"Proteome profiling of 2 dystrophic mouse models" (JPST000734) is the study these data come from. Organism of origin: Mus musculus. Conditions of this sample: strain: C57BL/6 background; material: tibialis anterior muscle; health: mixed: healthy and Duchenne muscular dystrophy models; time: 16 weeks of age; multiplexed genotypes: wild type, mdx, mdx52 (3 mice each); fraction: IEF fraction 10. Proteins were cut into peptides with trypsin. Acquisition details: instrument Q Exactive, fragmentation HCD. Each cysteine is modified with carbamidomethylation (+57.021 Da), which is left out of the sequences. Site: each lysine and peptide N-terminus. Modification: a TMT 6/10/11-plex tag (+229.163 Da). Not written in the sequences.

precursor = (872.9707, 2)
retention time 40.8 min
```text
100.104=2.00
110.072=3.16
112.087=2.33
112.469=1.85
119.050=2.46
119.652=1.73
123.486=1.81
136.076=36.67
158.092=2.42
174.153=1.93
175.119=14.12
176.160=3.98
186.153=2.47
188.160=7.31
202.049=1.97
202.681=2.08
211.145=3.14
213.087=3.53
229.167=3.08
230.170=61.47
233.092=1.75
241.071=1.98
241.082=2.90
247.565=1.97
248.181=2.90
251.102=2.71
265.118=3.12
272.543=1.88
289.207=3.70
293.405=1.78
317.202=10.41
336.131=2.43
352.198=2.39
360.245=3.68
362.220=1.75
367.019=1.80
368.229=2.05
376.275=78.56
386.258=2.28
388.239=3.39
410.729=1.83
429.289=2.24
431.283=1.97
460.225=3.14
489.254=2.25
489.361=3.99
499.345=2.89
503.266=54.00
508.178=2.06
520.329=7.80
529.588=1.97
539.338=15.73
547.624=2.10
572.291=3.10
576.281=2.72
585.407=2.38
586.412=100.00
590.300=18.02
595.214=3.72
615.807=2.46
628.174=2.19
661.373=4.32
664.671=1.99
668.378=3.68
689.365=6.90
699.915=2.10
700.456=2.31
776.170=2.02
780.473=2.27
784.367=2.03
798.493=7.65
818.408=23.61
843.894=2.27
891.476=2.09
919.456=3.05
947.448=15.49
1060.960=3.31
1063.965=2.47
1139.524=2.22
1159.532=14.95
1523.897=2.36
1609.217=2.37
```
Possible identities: {"SADSVEEPDPLK": "secure"}
Mods: only the fixed ones | Molecular formula: C70[13C]8H127N15[15N]2O27 | Calculated mass: 1743.9296 Da | Precursor error: -1.6 ppm | Matched intensity: 66% | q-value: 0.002 | Organism: Mus musculus | Measured neutral mass: 1743.927 Da | Order not shown by the fragments: P8-D9
Peak assignments: PL internal (211.145), PD internal (213.087), whole tag (230.170), a1 (289.207), b1 (317.202), a2 (360.245), y1 (376.275), b2 (388.239), y2 (489.361), b3 (503.266), b4-H2O (572.291), y3 (586.412), b4 (590.300), a5 (661.373), b5 (689.365), y5 (798.493), b6 (818.408), a7 (919.456), b7 (947.448), b9 (1159.532)